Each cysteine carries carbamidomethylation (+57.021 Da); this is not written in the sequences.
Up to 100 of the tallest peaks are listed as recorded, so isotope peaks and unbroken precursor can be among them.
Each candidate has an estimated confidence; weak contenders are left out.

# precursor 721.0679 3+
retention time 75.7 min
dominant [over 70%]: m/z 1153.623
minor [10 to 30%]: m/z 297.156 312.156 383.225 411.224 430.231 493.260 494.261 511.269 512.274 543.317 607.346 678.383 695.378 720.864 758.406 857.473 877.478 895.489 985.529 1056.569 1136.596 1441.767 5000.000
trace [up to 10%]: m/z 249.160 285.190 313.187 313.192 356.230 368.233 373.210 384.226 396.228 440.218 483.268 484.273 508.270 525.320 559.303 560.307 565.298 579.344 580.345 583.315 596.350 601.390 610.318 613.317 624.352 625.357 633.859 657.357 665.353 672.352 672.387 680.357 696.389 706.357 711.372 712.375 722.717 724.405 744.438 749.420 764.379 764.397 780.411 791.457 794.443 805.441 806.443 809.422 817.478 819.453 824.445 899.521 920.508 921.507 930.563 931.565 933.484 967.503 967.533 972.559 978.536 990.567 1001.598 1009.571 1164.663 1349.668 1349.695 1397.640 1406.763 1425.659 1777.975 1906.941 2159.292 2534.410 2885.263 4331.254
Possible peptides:
1. AGAIAPVDVTIPAQVTNLGPEK (confidence 0.99)
Modified residues: none; Theoretical neutral mass: 2160.1790 Da; Share of listed intensity explained: 48%; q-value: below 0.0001; Residues whose order the peaks leave open: A1-G2, A3-I4, P6-D8, P20-K22
Peaks accounted for:
m/z 1153.623: y11
m/z 758.406: y7
m/z 857.473: y8
m/z 985.529: y9
m/z 695.378: b8
m/z 877.478: b10-H2O
m/z 1136.596: y11-NH3
m/z 312.156: int PVD
m/z 895.489: b10
m/z 1056.569: y10
m/z 411.224: int PVDV
m/z 512.274: int PVDVT
m/z 430.231: y4
m/z 297.156: int PAQ
m/z 543.317: y5
m/z 678.383: y20³⁺
m/z 657.357: y6
m/z 794.443: b9
m/z 625.357: int PVDVTI
m/z 1777.975: y17
m/z 990.567: b11-H2O
m/z 313.187: b4
m/z 396.228: int PAQV
m/z 373.210: y3
m/z 633.859: y12²⁺
m/z 967.533: y9-H2O

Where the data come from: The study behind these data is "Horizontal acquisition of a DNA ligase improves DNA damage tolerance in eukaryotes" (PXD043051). Sampled organism(s): Adineta vaga. Sample conditions: material: whole animal soluble protein extract. Proteins were cut into peptides with trypsin. For these measurements the instrument was timsTOF Pro.